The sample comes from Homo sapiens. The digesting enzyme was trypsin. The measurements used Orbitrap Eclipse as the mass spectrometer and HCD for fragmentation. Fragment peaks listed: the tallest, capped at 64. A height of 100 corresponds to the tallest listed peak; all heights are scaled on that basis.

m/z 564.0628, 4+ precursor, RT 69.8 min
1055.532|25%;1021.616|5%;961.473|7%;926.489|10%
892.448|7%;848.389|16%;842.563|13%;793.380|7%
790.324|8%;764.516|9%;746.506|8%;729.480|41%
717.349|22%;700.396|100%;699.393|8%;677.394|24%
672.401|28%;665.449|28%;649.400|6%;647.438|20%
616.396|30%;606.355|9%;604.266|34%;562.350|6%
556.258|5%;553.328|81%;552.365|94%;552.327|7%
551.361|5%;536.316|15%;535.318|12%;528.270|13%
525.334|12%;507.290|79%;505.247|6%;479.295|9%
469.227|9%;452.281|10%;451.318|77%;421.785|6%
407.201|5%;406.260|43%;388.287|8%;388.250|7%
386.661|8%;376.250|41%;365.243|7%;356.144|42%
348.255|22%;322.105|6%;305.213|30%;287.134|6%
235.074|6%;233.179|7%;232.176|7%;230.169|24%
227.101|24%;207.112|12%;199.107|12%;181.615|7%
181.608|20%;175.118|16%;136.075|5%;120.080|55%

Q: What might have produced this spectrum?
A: [+304.2071]-TFFPEEISSM[+15.9949]VLTK[+304.2071]
Confidence: near certain, 99%

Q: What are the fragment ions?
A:
451.318  y1
552.365  y2
665.449  y3
764.516  y4
406.260  b1
553.328  b2
700.396  b3
926.489  b5
1055.532  b6
647.438  y3-H2O
746.506  y4-H2O
1021.616  y7-CH4SO
535.318  b2-H2O
525.334  a2
672.401  a3
199.107  int. PE-CO
227.101  int. PE
235.074  int. SM[+15.9949]
322.105  int. SSM[+15.9949]
356.144  int. PEE
469.227  int. PEEI
556.258  int. PEEIS
120.080  imm. F
305.213  intact tag

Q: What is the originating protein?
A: Heat shock-related 70 kDa protein 2 (HSPA2, P54652), residues 114 to 127.

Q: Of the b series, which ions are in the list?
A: b1, b2, b3, b5 and b6.

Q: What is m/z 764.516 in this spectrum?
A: Identity of m/z 764.516: y4 - the last 4 residues (VLTK), charge 1+.